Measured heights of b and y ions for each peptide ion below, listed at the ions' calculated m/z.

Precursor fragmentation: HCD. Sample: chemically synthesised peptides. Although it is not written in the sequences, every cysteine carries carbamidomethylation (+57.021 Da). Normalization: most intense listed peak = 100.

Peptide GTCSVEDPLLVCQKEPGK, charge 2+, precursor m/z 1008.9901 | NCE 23
m/z = 301.187 abundance = 77 ann = y3
m/z = 430.230 abundance = 17 ann = y4
m/z = 505.208 abundance = 7 ann = b5
m/z = 558.325 abundance = 5 ann = y5
m/z = 634.250 abundance = 6 ann = b6
m/z = 749.277 abundance = 81 ann = b7
m/z = 756.890 abundance = 6 ann = y13^2+
m/z = 846.414 abundance = 36 ann = y7
m/z = 945.482 abundance = 35 ann = y8
m/z = 1058.566 abundance = 7 ann = y9
m/z = 1072.498 abundance = 8 ann = b10
m/z = 1268.703 abundance = 100 ann = y11
m/z = 1383.730 abundance = 17 ann = y12
m/z = 1512.773 abundance = 10 ann = y13
m/z = 1716.793 abundance = 8 ann = b15

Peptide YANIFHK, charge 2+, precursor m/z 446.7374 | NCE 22
m/z = 147.113 abundance = 11 ann = y1
m/z = 235.108 abundance = 49 ann = b2
m/z = 284.172 abundance = 10 ann = y2
m/z = 329.687 abundance = 14 ann = y5^2+
m/z = 349.151 abundance = 16 ann = b3
m/z = 365.206 abundance = 17 ann = y6^2+
m/z = 431.240 abundance = 22 ann = y3
m/z = 462.235 abundance = 4 ann = b4
m/z = 544.324 abundance = 15 ann = y4
m/z = 609.303 abundance = 2 ann = b5
m/z = 658.367 abundance = 100 ann = y5
m/z = 729.404 abundance = 45 ann = y6
m/z = 746.362 abundance = 11 ann = b6

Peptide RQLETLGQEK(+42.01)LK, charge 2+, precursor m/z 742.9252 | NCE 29
m/z = 147.113 abundance = 57 ann = y1
m/z = 260.197 abundance = 57 ann = y2
m/z = 285.167 abundance = 5 ann = b2
m/z = 398.251 abundance = 9 ann = b3
m/z = 399.727 abundance = 2 ann = b7^2+
m/z = 430.302 abundance = 50 ann = y3
m/z = 463.756 abundance = 2 ann = b8^2+
m/z = 527.294 abundance = 32 ann = b4
m/z = 528.278 abundance = 9 ann = b9^2+
m/z = 559.345 abundance = 20 ann = y4
m/z = 613.330 abundance = 35 ann = b10^2+
m/z = 628.341 abundance = 20 ann = b5
m/z = 669.872 abundance = 10 ann = b11^2+
m/z = 687.404 abundance = 4 ann = y5
m/z = 741.425 abundance = 49 ann = b6
m/z = 744.425 abundance = 32 ann = y6
m/z = 798.447 abundance = 19 ann = b7
m/z = 857.509 abundance = 10 ann = y7
m/z = 926.505 abundance = 42 ann = b8
m/z = 958.557 abundance = 22 ann = y8
m/z = 1055.548 abundance = 91 ann = b9
m/z = 1087.599 abundance = 6 ann = y9
m/z = 1200.683 abundance = 8 ann = y10
m/z = 1225.654 abundance = 100 ann = b10
m/z = 1328.742 abundance = 12 ann = y11
m/z = 1338.738 abundance = 73 ann = b11

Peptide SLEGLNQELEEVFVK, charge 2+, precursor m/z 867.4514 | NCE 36
m/z = 147.113 abundance = 45 ann = y1
m/z = 201.123 abundance = 100 ann = b2
m/z = 246.181 abundance = 36 ann = y2
m/z = 330.166 abundance = 13 ann = b3
m/z = 387.187 abundance = 29 ann = b4
m/z = 393.250 abundance = 70 ann = y3
m/z = 492.318 abundance = 33 ann = y4
m/z = 500.271 abundance = 4 ann = b5
m/z = 621.361 abundance = 28 ann = y5
m/z = 742.373 abundance = 2 ann = b7
m/z = 750.403 abundance = 29 ann = y6
m/z = 863.487 abundance = 31 ann = y7
m/z = 871.416 abundance = 1 ann = b8
m/z = 984.500 abundance = 2 ann = b9
m/z = 992.530 abundance = 20 ann = y8
m/z = 1120.589 abundance = 10 ann = y9
m/z = 1234.631 abundance = 19 ann = y10
m/z = 1347.715 abundance = 2 ann = y11
m/z = 1404.737 abundance = 8 ann = y12
m/z = 1533.780 abundance = 2 ann = y13